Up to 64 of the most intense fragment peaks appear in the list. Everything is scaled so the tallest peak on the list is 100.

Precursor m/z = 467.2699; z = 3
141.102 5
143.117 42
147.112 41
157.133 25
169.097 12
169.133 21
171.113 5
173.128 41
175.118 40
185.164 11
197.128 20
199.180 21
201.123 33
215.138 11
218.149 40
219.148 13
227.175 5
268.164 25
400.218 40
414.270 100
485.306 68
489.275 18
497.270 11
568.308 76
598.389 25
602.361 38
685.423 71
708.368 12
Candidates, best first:
  GKVDPAFSLAPVAK: near certain
Chemical formula: C65H106N16O18; Calculated monoisotopic mass: 1398.7871 Da; Share of listed intensity explained: 72%; Cleavages seen: 9 of 13; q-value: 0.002; Residues whose order the peaks leave open: G1-D4, P11-V12
Peak annotations: {"143.117": "internal-VA-CO", "147.112": "y(1)", "169.097": "b(2)-NH3", "169.133": "internal-PV-CO", "171.113": "internal-VA", "197.128": "internal-PV", "201.123": "y(2)-NH3", "218.149": "y(2)", "268.164": "b(3)-NH3", "400.218": "b(4)", "414.270": "y(4)", "485.306": "y(5)", "497.270": "b(5)", "568.308": "b(6)", "598.389": "y(6)", "685.423": "y(7)"}

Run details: Experimental condition: organism: Homo sapiens; material: dental calculus (ancient). enzyme=trypsin. Instrument for these spectra: Q Exactive HF.